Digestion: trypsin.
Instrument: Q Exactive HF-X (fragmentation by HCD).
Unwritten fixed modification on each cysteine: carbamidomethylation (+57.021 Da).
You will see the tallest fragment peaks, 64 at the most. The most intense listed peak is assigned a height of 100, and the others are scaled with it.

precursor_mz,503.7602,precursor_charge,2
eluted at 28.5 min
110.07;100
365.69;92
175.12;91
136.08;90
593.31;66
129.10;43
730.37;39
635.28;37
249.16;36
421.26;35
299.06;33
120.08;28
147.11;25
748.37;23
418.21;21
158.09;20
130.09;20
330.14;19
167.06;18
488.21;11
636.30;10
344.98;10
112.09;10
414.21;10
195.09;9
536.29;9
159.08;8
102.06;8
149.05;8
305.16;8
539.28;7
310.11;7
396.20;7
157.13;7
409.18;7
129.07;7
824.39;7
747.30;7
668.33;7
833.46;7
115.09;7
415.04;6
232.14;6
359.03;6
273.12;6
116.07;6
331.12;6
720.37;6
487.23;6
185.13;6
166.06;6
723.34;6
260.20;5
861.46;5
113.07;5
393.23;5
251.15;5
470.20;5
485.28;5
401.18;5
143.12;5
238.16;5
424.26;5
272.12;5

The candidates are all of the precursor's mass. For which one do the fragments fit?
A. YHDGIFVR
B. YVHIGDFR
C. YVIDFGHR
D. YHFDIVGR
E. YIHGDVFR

E fits best.

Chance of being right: 98%
Annotated peaks:
y1	175.12
y3	421.26
y4	536.29
y5	593.31
y6	730.37
y6(2+)	365.69
b3	414.21
y1-17	158.09
y2-17	305.16
b3-18	396.20
a2	249.16
internal HG	195.09
internal IH	251.15
internal GDV	272.12
internal HGD	310.11
internal HGDV	409.18
immonium H	110.07
immonium R-17	112.09
immonium F	120.08
immonium Y	136.08